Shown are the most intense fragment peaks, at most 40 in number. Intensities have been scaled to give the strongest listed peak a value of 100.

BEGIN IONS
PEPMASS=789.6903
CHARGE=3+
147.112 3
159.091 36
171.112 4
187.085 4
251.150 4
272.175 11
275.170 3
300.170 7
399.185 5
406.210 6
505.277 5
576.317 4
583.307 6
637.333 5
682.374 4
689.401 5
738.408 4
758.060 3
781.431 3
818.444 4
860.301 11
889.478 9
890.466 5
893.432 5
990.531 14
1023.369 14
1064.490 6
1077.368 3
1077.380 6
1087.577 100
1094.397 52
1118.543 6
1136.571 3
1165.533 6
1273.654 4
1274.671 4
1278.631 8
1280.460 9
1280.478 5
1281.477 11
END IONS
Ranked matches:
  HLC[+119.0041]GDTNYAWPTAEIAVMGAK (confidence 80%)
Neutral mass: 2366.049 Da
Peak labels: 147.11 y1 +K, 275.17 y3 +GA, 406.21 y4 +M, 505.28 y5 +V, 576.32 y6 +A, 689.40 y7 +I, 818.44 y8 +E, 889.48 y9 +A, 990.53 y10 +T, 1087.58 y11 +P, 1273.65 y12 +W, 637.33 y12++, 251.15 b2 +HL, 860.30 b7, 1023.37 b8 +Y, 1094.40 b9 +A, 1280.48 b10 +W, 1077.38 b9-NH3, 171.11 AV internal, 399.19 PTAE internal, 583.31 PTAEIA internal, 159.09 Imm-W

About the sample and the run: Origin (species): Homo sapiens. Recorded for this sample: strain: HCT116; material: cells; treatment: doxorubicin and biotin; dose: doxorubicin 1 µM; biotin 50 µM; time: 24 h; medium: McCoy's 5A with dialyzed FBS; extract: streptavidin enrichment of biotinylated proteins. Peptides were produced with trypsin as the protease. Acquired on Q Exactive. Note that fragments of known charge are reported as if singly charged.